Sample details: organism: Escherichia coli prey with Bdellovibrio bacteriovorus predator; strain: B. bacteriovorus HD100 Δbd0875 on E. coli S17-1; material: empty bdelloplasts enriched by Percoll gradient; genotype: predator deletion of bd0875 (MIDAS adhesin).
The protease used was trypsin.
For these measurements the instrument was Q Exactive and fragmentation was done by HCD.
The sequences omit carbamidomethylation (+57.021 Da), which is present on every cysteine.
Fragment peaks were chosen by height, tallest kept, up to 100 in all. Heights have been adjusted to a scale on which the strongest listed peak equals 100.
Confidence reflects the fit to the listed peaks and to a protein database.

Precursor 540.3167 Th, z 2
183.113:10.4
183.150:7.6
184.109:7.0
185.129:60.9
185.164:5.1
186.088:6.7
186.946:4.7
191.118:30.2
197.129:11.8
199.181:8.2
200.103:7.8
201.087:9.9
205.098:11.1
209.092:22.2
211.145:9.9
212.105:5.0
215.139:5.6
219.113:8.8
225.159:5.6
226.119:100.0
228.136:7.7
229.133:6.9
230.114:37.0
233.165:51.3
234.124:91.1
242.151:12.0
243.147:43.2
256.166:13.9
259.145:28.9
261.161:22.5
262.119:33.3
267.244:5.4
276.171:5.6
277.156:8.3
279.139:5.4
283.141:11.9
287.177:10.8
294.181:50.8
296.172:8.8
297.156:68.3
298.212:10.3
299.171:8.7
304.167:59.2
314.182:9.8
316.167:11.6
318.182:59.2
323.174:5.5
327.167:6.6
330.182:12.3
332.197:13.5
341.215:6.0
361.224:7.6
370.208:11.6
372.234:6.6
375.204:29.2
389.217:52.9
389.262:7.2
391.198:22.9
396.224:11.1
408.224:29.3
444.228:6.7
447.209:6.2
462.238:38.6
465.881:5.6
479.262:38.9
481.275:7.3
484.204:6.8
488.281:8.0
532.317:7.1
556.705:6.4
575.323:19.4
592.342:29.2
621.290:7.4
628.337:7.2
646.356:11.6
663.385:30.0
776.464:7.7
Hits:
1) VGFLAIANKF | 99%
Formula: C53H82N12O12; Precursor mass error: +1.2 ppm; Share of listed intensity explained: 36%; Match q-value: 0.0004; Neutral mass: 1078.619 Da; Cleavage: one end was not made by the enzyme
Fragment ions: b3 = 304.167 | internal GFL = 318.182 | internal GFLA = 389.217 | y2 = 294.181 | y4 = 479.262 | y4-17 = 462.238 | y6 = 663.385 | y3 = 408.224 | y5 = 592.342 | y3-17 = 391.198 | y5-17 = 575.323 | internal AIA = 256.166 | y6^2 = 332.197 | internal AIAN = 370.208 | y6-17 = 646.356 | internal LAI = 298.212 | internal ANK = 314.182 | internal IAN = 299.171 | y2-17 = 277.156 | b5 = 488.281 | y7 = 776.464 | a3 = 276.171